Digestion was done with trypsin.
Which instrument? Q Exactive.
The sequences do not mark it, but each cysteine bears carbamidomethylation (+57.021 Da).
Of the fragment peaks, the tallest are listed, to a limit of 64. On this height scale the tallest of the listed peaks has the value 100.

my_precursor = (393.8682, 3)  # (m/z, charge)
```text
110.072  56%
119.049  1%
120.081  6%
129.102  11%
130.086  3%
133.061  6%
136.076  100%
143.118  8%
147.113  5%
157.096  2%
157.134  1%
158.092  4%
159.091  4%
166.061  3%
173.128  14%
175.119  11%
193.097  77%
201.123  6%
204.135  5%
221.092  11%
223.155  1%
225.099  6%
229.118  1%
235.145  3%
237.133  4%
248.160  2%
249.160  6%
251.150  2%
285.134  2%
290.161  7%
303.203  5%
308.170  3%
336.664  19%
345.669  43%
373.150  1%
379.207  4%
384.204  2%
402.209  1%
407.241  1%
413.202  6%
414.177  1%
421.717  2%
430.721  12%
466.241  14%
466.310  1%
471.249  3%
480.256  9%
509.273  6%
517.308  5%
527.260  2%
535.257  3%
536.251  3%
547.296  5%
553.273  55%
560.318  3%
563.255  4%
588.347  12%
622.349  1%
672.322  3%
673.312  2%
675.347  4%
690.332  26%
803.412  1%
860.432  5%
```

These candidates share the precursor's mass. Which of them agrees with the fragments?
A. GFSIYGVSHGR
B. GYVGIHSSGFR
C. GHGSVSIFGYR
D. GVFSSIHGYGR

Chosen: B (GYVGIHSSGFR). Matched b and y ions: 1 for A, 12 for B, 2 for C and 2 for D.

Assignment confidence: very strong
Identified fragments:
imm(H) 110.072
imm(F) 120.081
int VG-CO 129.102
imm(Y) 136.076
int VG 157.096
y1-NH3 158.092
y1 175.119
a2 193.097
b2 221.092
int IH-CO 223.155
int HS 225.099
int IH 251.150
int GIH 308.170
y6-H2O++ 336.664
y6++ 345.669
y3 379.207
y7++ 402.209
int VGIH 407.241
y8-H2O++ 421.717
y8++ 430.721
y4 466.241
y9-H2O++ 471.249
y9++ 480.256
y5-H2O 535.257
y5-NH3 536.251
y5 553.273
y6-H2O 672.322
y6 690.332
y7 803.412
y8 860.432